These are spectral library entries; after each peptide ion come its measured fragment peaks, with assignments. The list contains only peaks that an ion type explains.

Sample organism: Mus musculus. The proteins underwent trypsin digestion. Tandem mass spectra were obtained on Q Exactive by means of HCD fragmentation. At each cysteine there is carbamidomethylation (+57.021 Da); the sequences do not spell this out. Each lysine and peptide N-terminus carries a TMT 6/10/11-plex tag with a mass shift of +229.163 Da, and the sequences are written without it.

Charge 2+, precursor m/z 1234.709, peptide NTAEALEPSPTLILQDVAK
m/z=645.341 rel=999 ion=b4+
m/z=716.378 rel=914 ion=b5+
m/z=230.171 rel=751 ion=whole tag
m/z=958.505 rel=585 ion=b7+
m/z=376.276 rel=498 ion=y1+
m/z=344.214 rel=480 ion=b1+
m/z=829.463 rel=443 ion=b6+
m/z=546.382 rel=430 ion=y3+
m/z=445.262 rel=369 ion=b2+
m/z=516.299 rel=324 ion=b3+
m/z=447.314 rel=287 ion=y2+
m/z=661.407 rel=185 ion=y4+
m/z=902.551 rel=185 ion=y6+
m/z=417.266 rel=171 ion=a2+
m/z=617.347 rel=156 ion=a4+
m/z=1510.905 rel=140 ion=y12+
m/z=941.483 rel=130 ion=b7-NH3+
m/z=316.218 rel=112 ion=a1+
m/z=789.471 rel=111 ion=y5+
m/z=688.383 rel=100 ion=a5+
m/z=1326.815 rel=84 ion=y10+
m/z=488.304 rel=83 ion=a3+
m/z=801.466 rel=82 ion=a6+
m/z=429.303 rel=77 ion=y2-H2O+
m/z=294.181 rel=70 ion=internal PTL-H2O
m/z=930.508 rel=65 ion=a7+
m/z=312.193 rel=58 ion=internal PTL
m/z=496.277 rel=51 ion=internal PSPTL
m/z=498.285 rel=49 ion=b3-H2O+
m/z=609.361 rel=31 ion=internal PSPTLI
m/z=427.251 rel=30 ion=b2-H2O+
m/z=1016.639 rel=29 ion=y7+ M+1
m/z=185.093 rel=29 ion=internal PS
m/z=244.094 rel=27 ion=internal QD
m/z=1142.585 rel=25 ion=b9+
m/z=627.329 rel=24 ion=b4-H2O+
m/z=383.193 rel=23 ion=internal PSPT
m/z=1015.634 rel=23 ion=y7+
m/z=628.312 rel=23 ion=b4-NH3+
m/z=771.453 rel=22 ion=y5-H2O+
m/z=812.434 rel=22 ion=b6-NH3+
m/z=425.276 rel=22 ion=internal PTLI
m/z=698.367 rel=21 ion=b5-H2O+
m/z=699.355 rel=20 ion=b5-NH3+
m/z=940.498 rel=18 ion=b7-H2O+
m/z=199.180 rel=17 ion=internal LI-CO
m/z=157.097 rel=16 ion=internal PS-CO
m/z=171.113 rel=16 ion=internal VA
m/z=215.140 rel=14 ion=internal TL
m/z=666.419 rel=14 ion=internal PTLILQ
m/z=167.082 rel=14 ion=internal PS-H2O
m/z=227.175 rel=13 ion=internal LI
Assignment confidence: 0.99

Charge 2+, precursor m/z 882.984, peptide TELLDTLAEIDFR
m/z=322.187 rel=999 ion=y2+
m/z=230.170 rel=271 ion=whole tag
m/z=460.261 rel=231 ion=b2+
m/z=175.119 rel=206 ion=y1+
m/z=801.456 rel=201 ion=b5+
m/z=120.081 rel=192 ion=F immonium
m/z=573.344 rel=156 ion=b3+
m/z=305.161 rel=115 ion=y2-NH3+
m/z=964.511 rel=98 ion=y8+
m/z=686.428 rel=92 ion=b4+
m/z=158.093 rel=84 ion=y1-NH3+
m/z=331.218 rel=77 ion=b1+
m/z=902.502 rel=72 ion=b6+
m/z=432.265 rel=64 ion=a2+
m/z=303.224 rel=51 ion=a1+
m/z=201.087 rel=38 ion=internal AE
m/z=1215.677 rel=38 ion=b9+
m/z=545.349 rel=34 ion=a3+
m/z=1086.622 rel=32 ion=b8+
m/z=1015.587 rel=31 ion=b7+
m/z=229.118 rel=29 ion=internal LD
m/z=1443.770 rel=26 ion=b11+
m/z=997.576 rel=25 ion=b7-H2O+
m/z=112.087 rel=24 ion=R-NH3 immonium
m/z=304.177 rel=23 ion=y2-H2O+
m/z=420.188 rel=23 ion=y3-NH3+
m/z=197.129 rel=22 ion=internal TL-H2O
m/z=215.139 rel=22 ion=internal TL
m/z=437.215 rel=20 ion=y3+
m/z=550.298 rel=20 ion=y4+
m/z=1192.621 rel=19 ion=y10+
m/z=243.134 rel=12 ion=internal EL
m/z=173.093 rel=12 ion=internal AE-CO
m/z=442.250 rel=11 ion=b2-H2O+
m/z=157.109 rel=11 ion=y1-H2O+
m/z=750.378 rel=11 ion=y6+
m/z=863.462 rel=11 ion=y7+
m/z=1080.537 rel=11 ion=y9+ M+1
m/z=102.055 rel=11 ion=E immonium
m/z=1079.531 rel=10 ion=y9+
Assignment confidence: 0.99

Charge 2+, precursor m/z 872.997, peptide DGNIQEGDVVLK
m/z=230.170 rel=999 ion=whole tag
m/z=376.276 rel=551 ion=y1+
m/z=516.262 rel=473 ion=b3+
m/z=489.360 rel=354 ion=y2+
m/z=345.197 rel=311 ion=b1+
m/z=1058.496 rel=264 ion=b8+
m/z=687.497 rel=217 ion=y4+
m/z=601.351 rel=208 ion=a4+
m/z=629.345 rel=206 ion=b4+
m/z=757.404 rel=157 ion=b5+
m/z=488.268 rel=156 ion=a3+
m/z=588.429 rel=148 ion=y3+
m/z=413.215 rel=128 ion=internal GNIQ
m/z=402.218 rel=106 ion=b2+
m/z=859.545 rel=96 ion=y6+
m/z=886.445 rel=86 ion=b6+
m/z=1257.635 rel=78 ion=b10+ M+1
m/z=1157.567 rel=71 ion=b9+
m/z=1256.631 rel=69 ion=b10+
m/z=1099.622 rel=46 ion=y8-NH3+
m/z=988.585 rel=45 ion=y7+
m/z=374.223 rel=26 ion=a2+
m/z=1116.648 rel=24 ion=y8+
m/z=729.410 rel=21 ion=a5+
m/z=864.487 rel=21 ion=p-NH3++
m/z=943.468 rel=19 ion=b7+
m/z=858.449 rel=16 ion=a6+
m/z=802.523 rel=15 ion=y5+
Assignment confidence: 0.99

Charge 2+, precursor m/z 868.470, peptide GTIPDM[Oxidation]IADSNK
m/z=388.240 rel=999 ion=b2+
m/z=230.171 rel=742 ion=whole tag
m/z=577.352 rel=686 ion=y3+
m/z=501.324 rel=632 ion=b3+
m/z=473.329 rel=502 ion=a3+
m/z=360.245 rel=356 ion=a2+
m/z=713.404 rel=319 ion=b5+
m/z=836.471 rel=309 ion=p-CH4SO++
m/z=1171.618 rel=286 ion=y9-CH4SO+
m/z=376.276 rel=255 ion=y1+
m/z=959.536 rel=244 ion=y7-CH4SO+
m/z=287.192 rel=221 ion=b1+
m/z=763.415 rel=159 ion=y5+
m/z=692.379 rel=127 ion=y4+
m/z=490.320 rel=120 ion=y2+
m/z=370.230 rel=115 ion=b2-H2O+
m/z=1095.591 rel=88 ion=b9-CH4SO+
m/z=483.313 rel=87 ion=b3-H2O+
m/z=796.440 rel=66 ion=b6-CH4SO+
m/z=259.197 rel=53 ion=a1+
m/z=876.501 rel=48 ion=y6+
m/z=685.408 rel=41 ion=a5+
m/z=980.560 rel=38 ion=b8-CH4SO+
m/z=360.123 rel=35 ion=internal PDM[Oxidation]
m/z=213.088 rel=33 ion=internal PD
m/z=909.525 rel=31 ion=b7-CH4SO+
m/z=473.296 rel=20 ion=y2-NH3+
m/z=1074.561 rel=14 ion=y8-CH4SO+
m/z=859.473 rel=14 ion=p-H2O++
m/z=560.324 rel=13 ion=y3-NH3+
m/z=1235.605 rel=11 ion=y9+
Assignment confidence: 0.99

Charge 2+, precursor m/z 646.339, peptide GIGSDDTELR
m/z=288.203 rel=999 ion=y2+
m/z=175.119 rel=814 ion=y1+
m/z=230.170 rel=487 ion=whole tag
m/z=774.383 rel=430 ion=b6+
m/z=518.294 rel=423 ion=y4+
m/z=659.355 rel=318 ion=b5+
m/z=287.192 rel=280 ion=b1+
m/z=158.092 rel=245 ion=y1-NH3+
m/z=633.322 rel=221 ion=y5+
m/z=271.177 rel=183 ion=y2-NH3+
m/z=372.281 rel=181 ion=a2+
m/z=1004.472 rel=162 ion=b8+
m/z=400.277 rel=142 ion=b2+
m/z=615.315 rel=123 ion=y5-H2O+
m/z=875.431 rel=119 ion=b7+
m/z=102.055 rel=114 ion=E immonium
m/z=457.298 rel=94 ion=b3+
m/z=544.330 rel=87 ion=b4+
m/z=857.416 rel=70 ion=b7-H2O+
m/z=112.087 rel=66 ion=R-NH3 immonium
m/z=231.097 rel=63 ion=internal TE
m/z=976.478 rel=39 ion=a8+
m/z=893.403 rel=38 ion=y8+ M+1
m/z=259.197 rel=36 ion=a1+
m/z=892.396 rel=35 ion=y8+
m/z=203.102 rel=28 ion=internal TE-CO
m/z=500.284 rel=27 ion=y4-H2O+
m/z=417.244 rel=25 ion=y3+
m/z=516.333 rel=23 ion=a4+
m/z=203.066 rel=21 ion=internal SD
m/z=157.108 rel=18 ion=y1-H2O+
Assignment confidence: 0.99